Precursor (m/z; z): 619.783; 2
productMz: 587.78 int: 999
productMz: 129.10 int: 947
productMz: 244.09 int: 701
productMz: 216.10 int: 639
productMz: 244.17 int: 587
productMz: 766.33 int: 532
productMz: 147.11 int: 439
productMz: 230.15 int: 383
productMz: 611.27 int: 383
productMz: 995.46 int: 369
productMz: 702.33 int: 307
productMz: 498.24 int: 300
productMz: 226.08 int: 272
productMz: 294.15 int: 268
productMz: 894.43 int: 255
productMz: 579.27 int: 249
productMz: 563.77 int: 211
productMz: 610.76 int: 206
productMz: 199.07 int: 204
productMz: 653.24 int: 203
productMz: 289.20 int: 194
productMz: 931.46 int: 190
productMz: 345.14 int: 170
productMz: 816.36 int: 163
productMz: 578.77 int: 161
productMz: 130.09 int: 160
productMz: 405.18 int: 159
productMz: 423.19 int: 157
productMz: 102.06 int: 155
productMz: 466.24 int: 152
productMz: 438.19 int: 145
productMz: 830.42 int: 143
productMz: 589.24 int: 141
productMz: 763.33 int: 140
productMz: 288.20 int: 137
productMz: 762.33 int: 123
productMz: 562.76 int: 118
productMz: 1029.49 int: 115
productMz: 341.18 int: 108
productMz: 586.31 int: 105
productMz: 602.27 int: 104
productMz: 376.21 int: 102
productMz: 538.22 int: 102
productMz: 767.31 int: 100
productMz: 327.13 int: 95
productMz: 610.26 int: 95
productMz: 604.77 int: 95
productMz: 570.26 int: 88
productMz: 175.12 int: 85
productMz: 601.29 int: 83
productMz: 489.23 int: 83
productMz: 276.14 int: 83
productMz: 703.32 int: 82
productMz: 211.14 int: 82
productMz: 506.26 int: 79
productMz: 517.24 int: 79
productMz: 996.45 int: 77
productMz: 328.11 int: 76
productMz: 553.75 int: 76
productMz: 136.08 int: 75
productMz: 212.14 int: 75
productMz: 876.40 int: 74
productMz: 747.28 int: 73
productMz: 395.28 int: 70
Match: NETKLDDEM[+15.9949]K
Match confidence: confident, 99%
Modifications: oxidation on M9
Elemental formula: C49H83N13O22S
Monoisotopic mass: 1237.5496 Da
Matched intensity: 66%
Cleavages seen: 9 of 9
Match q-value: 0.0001
Precursor neutral mass: 1237.551 Da
Peaks accounted for:
productMz: 587.78 int: 999 ann: prec-CH4SO(2+)
productMz: 129.10 int: 947 ann: y1-H2O
productMz: 244.09 int: 701 ann: b2
productMz: 216.10 int: 639 ann: a2
productMz: 244.17 int: 587 ann: none
productMz: 766.33 int: 532 ann: y6
productMz: 147.11 int: 439 ann: y1
productMz: 230.15 int: 383 ann: y2-CH4SO
productMz: 611.27 int: 383 ann: prec-NH3(2+)
productMz: 995.46 int: 369 ann: y8
productMz: 702.33 int: 307 ann: none
productMz: 498.24 int: 300 ann: y8(2+)
productMz: 226.08 int: 272 ann: b2-H2O
productMz: 294.15 int: 268 ann: y2
productMz: 894.43 int: 255 ann: y7
productMz: 579.27 int: 249 ann: none
productMz: 563.77 int: 211 ann: none
productMz: 610.76 int: 206 ann: none
productMz: 199.07 int: 204 ann: none
productMz: 653.24 int: 203 ann: y5
productMz: 289.20 int: 194 ann: none
productMz: 931.46 int: 190 ann: none
productMz: 345.14 int: 170 ann: b3
productMz: 816.36 int: 163 ann: b7
productMz: 578.77 int: 161 ann: none
productMz: 130.09 int: 160 ann: y1-NH3
productMz: 405.18 int: 159 ann: y3-H2O
productMz: 423.19 int: 157 ann: y3
productMz: 102.06 int: 155 ann: imm(E)
productMz: 466.24 int: 152 ann: y8-CH4SO(2+)
productMz: 438.19 int: 145 ann: none
productMz: 830.42 int: 143 ann: y7-CH4SO
productMz: 589.24 int: 141 ann: y5-CH4SO
productMz: 763.33 int: 140 ann: none
productMz: 288.20 int: 137 ann: none
productMz: 762.33 int: 123 ann: none
productMz: 562.76 int: 118 ann: y9(2+)
productMz: 1029.49 int: 115 ann: none
productMz: 341.18 int: 108 ann: none
productMz: 586.31 int: 105 ann: b5
productMz: 602.27 int: 104 ann: none
productMz: 376.21 int: 102 ann: none
productMz: 538.22 int: 102 ann: y4
productMz: 767.31 int: 100 ann: none
productMz: 327.13 int: 95 ann: y5(2+)
productMz: 610.26 int: 95 ann: none
productMz: 604.77 int: 95 ann: none
productMz: 570.26 int: 88 ann: none
productMz: 175.12 int: 85 ann: none
productMz: 601.29 int: 83 ann: none
productMz: 489.23 int: 83 ann: y8-H2O(2+)
productMz: 276.14 int: 83 ann: y2-H2O
productMz: 703.32 int: 82 ann: none
productMz: 211.14 int: 82 ann: none
productMz: 506.26 int: 79 ann: none
productMz: 517.24 int: 79 ann: none
productMz: 996.45 int: 77 ann: none
productMz: 328.11 int: 76 ann: b3-NH3
productMz: 553.75 int: 76 ann: y9-H2O(2+)
productMz: 136.08 int: 75 ann: none
productMz: 212.14 int: 75 ann: none
productMz: 876.40 int: 74 ann: y7-H2O
productMz: 747.28 int: 73 ann: none
productMz: 395.28 int: 70 ann: none

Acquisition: In terms of species, the sample is from Marchantia polymorpha. The digesting enzyme was trypsin. Instrument: Q Exactive Plus; fragmentation: HCD.